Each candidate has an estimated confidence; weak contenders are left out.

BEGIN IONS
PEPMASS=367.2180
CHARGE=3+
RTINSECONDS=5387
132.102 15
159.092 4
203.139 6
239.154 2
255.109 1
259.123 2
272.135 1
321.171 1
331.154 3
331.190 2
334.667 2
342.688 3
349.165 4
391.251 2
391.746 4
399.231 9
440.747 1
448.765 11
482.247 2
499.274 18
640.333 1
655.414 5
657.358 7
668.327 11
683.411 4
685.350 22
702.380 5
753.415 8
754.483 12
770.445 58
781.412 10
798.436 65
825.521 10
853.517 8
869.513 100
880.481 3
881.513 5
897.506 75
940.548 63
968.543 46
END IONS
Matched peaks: 132.102 is y1; 203.139 is y2; 272.135 is b2; 499.274 is b4; 685.350 is b5; 798.436 is b6; 897.506 is b7; 968.543 is b8; 255.109 is b2-17; 482.247 is b4-17; 668.327 is b5-17; 334.667 is b5-17^2; 781.412 is b6-17; 880.481 is b7-17; 440.747 is b7-17^2; 657.358 is a5; 770.445 is a6; 869.513 is a7; 940.548 is a8; 159.092 is Imm-W
Proposed peptide: DRARWIVAL
Match probability: 0.99
Also possible: none close
Elemental formula: C50H82N16O12 | Monoisotopic mass: 1098.6298 Da | Precursor error: +2.1 ppm | Share of listed intensity explained: 84% | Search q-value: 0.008 | Taxon: Homo sapiens | Order not fixed by the main ion series: D1-R2, A3-R4

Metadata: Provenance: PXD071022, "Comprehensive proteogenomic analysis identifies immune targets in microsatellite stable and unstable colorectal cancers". Taxon: Homo sapiens. Conditions of this sample: material: primary tumor tissue (colon); clinical group: colorectal adenocarcinoma; extract: HLA class I peptides (W6/32 immunoprecipitation). Digestion: none; peptides measured without protease treatment. These spectra were measured on Orbitrap Ascend.